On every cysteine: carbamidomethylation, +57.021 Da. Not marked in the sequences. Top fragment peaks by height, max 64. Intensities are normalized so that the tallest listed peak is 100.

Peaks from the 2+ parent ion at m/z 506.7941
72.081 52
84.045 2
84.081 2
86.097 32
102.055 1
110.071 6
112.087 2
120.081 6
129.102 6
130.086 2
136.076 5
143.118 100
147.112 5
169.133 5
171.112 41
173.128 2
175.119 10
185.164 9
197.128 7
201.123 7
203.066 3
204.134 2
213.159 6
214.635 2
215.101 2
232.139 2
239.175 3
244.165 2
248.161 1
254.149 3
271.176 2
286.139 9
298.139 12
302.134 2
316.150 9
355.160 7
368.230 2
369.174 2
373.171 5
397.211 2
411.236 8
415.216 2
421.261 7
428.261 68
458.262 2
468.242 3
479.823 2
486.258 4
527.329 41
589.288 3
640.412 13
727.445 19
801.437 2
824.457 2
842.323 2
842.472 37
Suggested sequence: AVDSLVPVGR
Match probability: 99%
Molecular formula: C44H77N13O14 | Order not shown by the fragments: A1-V2, P7-V8
Fragment annotation: 175.119 is y1 | 232.139 is y2 | 428.261 is y4 | 527.329 is y5 | 640.412 is y6 | 727.445 is y7 | 842.472 is y8 | 171.112 is b2 | 286.139 is b3 | 373.171 is b4 | 486.258 is b5 | 411.236 is y4-NH3 | 824.457 is y8-H2O | 355.160 is b4-H2O | 468.242 is b5-H2O | 143.118 is a2 | 458.262 is a5 | 169.133 is VP-CO internal | 173.128 is SL-CO internal | 185.164 is LV-CO internal | 197.128 is VP internal | 201.123 is SL internal | 203.066 is DS internal | 213.159 is LV internal | 215.101 is VD internal | 254.149 is PVG internal | 298.139 is DSL-H2O internal | 302.134 is VDS internal | 316.150 is DSL internal | 415.216 is VDSL internal | 72.081 is imm V | 86.097 is imm L/I | 112.087 is imm R-NH3

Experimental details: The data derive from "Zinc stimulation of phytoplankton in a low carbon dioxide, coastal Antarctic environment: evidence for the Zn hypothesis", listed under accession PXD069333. Sample conditions: organism: marine phytoplankton community (marine metagenome); material: seawater particulate biomass on GFF filter; setting: coastal Antarctic surface ocean, shipboard incubation. Protein cleavage by trypsin. The measurements were made on Orbitrap Fusion.